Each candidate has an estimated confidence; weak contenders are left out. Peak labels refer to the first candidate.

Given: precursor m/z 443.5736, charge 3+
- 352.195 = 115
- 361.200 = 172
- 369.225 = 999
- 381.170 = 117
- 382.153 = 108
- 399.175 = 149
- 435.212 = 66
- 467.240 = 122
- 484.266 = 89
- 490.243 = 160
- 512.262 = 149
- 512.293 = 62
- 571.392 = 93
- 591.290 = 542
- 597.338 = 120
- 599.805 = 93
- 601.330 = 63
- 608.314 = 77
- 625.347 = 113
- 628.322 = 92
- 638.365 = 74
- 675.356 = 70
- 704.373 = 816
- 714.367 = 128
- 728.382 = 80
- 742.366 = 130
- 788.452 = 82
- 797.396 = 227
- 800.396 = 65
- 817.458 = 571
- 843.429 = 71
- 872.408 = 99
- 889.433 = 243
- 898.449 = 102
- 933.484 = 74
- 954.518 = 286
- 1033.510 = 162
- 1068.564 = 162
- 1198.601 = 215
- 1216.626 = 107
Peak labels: 361.200 = y2 +WR, 490.243 = y3 +E, 591.290 = y4 +T, 704.373 = y5 +I, 817.458 = y6 +L, 954.518 = y7 +H, 1068.564 = y8 +N, 608.314 = y9(2+) +F, 512.262 = b4, 625.347 = b5 +L, 1198.601 = y9-NH3, 599.805 = y9-NH3(2+), 484.266 = a4
Proposed sequence: LFNHLITEWR [0.99]
Chemical formula: C63H93N17O15 | Calculated mass: 1327.7037 Da | Matched intensity: 47% | Precursor neutral mass: 1327.699 Da | Order not fixed by the main ion series: W9-R10

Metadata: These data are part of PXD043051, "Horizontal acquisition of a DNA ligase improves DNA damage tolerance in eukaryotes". Species: Adineta vaga. Conditions of this sample: material: whole animal soluble protein extract. Enzymatic digestion was performed using trypsin. For these measurements the instrument was timsTOF Pro.